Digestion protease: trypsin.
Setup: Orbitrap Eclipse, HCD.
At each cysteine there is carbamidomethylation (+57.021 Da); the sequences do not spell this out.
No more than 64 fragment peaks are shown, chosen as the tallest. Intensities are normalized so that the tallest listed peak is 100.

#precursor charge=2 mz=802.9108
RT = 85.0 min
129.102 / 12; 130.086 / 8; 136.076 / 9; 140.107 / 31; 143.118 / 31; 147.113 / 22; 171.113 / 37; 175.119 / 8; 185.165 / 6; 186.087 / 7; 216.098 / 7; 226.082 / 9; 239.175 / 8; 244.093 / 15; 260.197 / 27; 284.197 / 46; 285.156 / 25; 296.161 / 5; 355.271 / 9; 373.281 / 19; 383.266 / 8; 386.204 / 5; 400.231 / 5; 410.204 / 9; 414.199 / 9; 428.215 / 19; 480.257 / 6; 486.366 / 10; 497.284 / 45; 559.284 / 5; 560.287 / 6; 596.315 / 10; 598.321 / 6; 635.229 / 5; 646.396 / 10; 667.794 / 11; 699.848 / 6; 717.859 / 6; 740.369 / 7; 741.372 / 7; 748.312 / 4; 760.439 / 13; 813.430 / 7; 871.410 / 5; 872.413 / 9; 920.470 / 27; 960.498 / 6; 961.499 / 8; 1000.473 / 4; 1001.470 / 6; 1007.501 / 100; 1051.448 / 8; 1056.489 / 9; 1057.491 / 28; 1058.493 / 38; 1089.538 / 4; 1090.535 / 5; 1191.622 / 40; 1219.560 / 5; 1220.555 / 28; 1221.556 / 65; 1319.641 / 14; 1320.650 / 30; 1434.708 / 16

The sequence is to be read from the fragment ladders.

Precursor m/z 802.9108, charge 2+, neutral mass 1603.807 Da.

From the C-terminus, the y series, with water plus one proton (19.018) as its origin:
y1 147.113: +128.095 = K
y2 260.197: +113.084 = L/I
y3 373.281: +113.084 = L/I
y4 486.366: +113.085 = L/I
y5 646.396: +160.030 = C(+57.02)
y6 760.439: +114.043 = N
y7 920.470: +160.031 = C(+57.02)
y8 1007.501: +87.031 = S
y(n) 1191.622: +184.121 = a gap that could be A + L/I
y(n) 1434.708: +243.086 = a gap that could be D + Q, or E + N, or G + W
What remains between the final y ion and the whole peptide (MH+)? 170.11 = a gap that could be A + V, or G + L/I

The b series is read from the N-terminus and starts from a proton (1.007):
b2 171.113: +170.106 = a gap that could be A + V, or G + L/I
b3 285.156: +114.043 = N
b4 414.199: +129.043 = E
b(n) 598.321: +184.122 = a gap that could be A + L/I

Reading, N- to C-terminus: [gap 170.106]NE[gap 184.122]SCNCLLLK (unresolved stretches are given as masses). Each L may be isoleucine.

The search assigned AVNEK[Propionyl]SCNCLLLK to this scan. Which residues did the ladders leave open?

Gap 170.106 -> AV (170.106)
Gap 184.122 -> K[Propionyl] (184.121)
Its calculated mass is 1603.806 Da, and the precursor gives 1603.807.

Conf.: strong
Fragment assignments: [(147.11, "y1"), (260.20, "y2"), (373.28, "y3"), (486.37, "y4"), (646.40, "y5"), (760.44, "y6"), (920.47, "y7"), (1007.50, "y8"), (1191.62, "y9"), (596.32, "y9++"), (1434.71, "y11"), (717.86, "y11++"), (171.11, "b2"), (285.16, "b3"), (414.20, "b4"), (598.32, "b5"), (129.10, "y1-H2O"), (130.09, "y1-NH3"), (355.27, "y3-H2O"), (143.12, "a2"), (386.20, "a4"), (216.10, "internal-NE-CO"), (226.08, "internal-NE-H2O"), (244.09, "internal-NE"), (410.20, "internal-NEK[Propionyl]-H2O"), (428.22, "internal-NEK[Propionyl]")]